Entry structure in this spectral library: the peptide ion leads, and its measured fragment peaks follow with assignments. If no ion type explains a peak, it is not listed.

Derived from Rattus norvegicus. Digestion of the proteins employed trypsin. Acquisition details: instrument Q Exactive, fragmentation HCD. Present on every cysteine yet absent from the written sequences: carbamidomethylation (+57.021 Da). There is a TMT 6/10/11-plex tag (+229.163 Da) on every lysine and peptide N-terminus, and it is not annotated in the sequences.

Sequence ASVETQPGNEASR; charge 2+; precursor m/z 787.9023
• (112.09 92) R-NH3 immonium
• (158.09 128) y1-NH3
• (175.12 488) y1
• (230.17 999) cleaved tag
• (245.12 113) y2-NH3
• (262.15 84) y2
• (269.12 212) PGN internal
• (273.21 504) a1
• (301.21 573) b1
• (316.16 69) y3-NH3
• (333.19 417) y3
• (360.24 111) a2
• (388.24 561) b2
• (398.17 191) PGNE internal
• (459.31 198) a3
• (462.23 77) y4
• (469.21 110) PGNEA internal
• (469.30 72) b3-H2O
• (487.31 415) b3
• (556.24 64) PGNEAS internal
• (559.25 64) y5-NH3
• (576.27 56) y5
• (588.35 118) a4
• (616.35 694) b4
• (633.29 56) y6
• (689.40 59) a5
• (699.39 89) b5-H2O
• (713.32 259) y7-NH3
• (717.40 446) b5
• (730.35 719) y7
• (778.90 379) precursor-H2O^2
• (817.46 289) a6
• (827.45 208) b6-H2O
• (840.40 57) y8-H2O
• (841.38 90) y8-NH3
• (845.46 925) b6
• (858.41 176) y8
• (959.45 489) y9
• (999.53 61) b8
• (1088.50 367) y10
• (1187.56 231) y11
• (1242.61 80) b10
• (1256.58 61) y12-H2O
• (1274.60 641) y12
Assignment confidence: 0.99

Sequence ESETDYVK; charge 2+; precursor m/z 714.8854
• (136.08 63) Y immonium
• (230.17 999) cleaved tag
• (331.22 169) a1
• (359.21 301) b1
• (376.28 891) y1
• (418.25 48) a2
• (446.25 94) b2
• (475.34 341) y2
• (547.29 81) a3
• (575.29 172) b3
• (638.41 452) y3
• (648.34 46) a4
• (676.34 61) b4
• (705.89 101) precursor-H2O^2
• (753.44 103) y4
• (791.36 726) b5
• (854.48 108) y5
• (926.43 58) a6
• (954.43 248) b6
• (983.52 81) y6
• (1053.50 154) b7
• (1070.55 157) y7
Assignment confidence: 0.99

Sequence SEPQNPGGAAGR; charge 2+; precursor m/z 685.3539
• (112.09 69) R-NH3 immonium
• (158.09 78) y1-NH3
• (175.12 243) y1
• (212.10 118) NP internal
• (215.11 78) y2-NH3
• (226.12 38) PQ internal
• (230.17 435) cleaved tag
• (232.14 29) y2
• (283.14 73) PGGA internal
• (286.15 39) y3-NH3
• (289.21 134) a1
• (303.18 34) y3
• (317.20 315) b1
• (340.16 66) PQN internal
• (354.18 38) PGGAA internal
• (374.21 28) y4
• (418.25 288) a2
• (428.23 85) b2-H2O
• (431.24 35) y5
• (446.24 697) b2
• (488.26 25) y6
• (543.29 38) b3
• (551.26 37) PQNPGG internal
• (568.28 146) y7-NH3
• (585.31 423) y7
• (643.36 39) a4
• (671.36 213) b4
• (676.35 166) precursor-H2O^2
• (682.33 36) y8-NH3
• (699.35 102) y8
• (757.40 123) a5
• (768.37 31) b5-NH3
• (785.40 411) b5
• (924.46 999) y10
• (996.49 55) b8
• (1035.50 26) y11-H2O
• (1053.50 118) y11
• (1067.53 68) b9
Assignment confidence: 0.99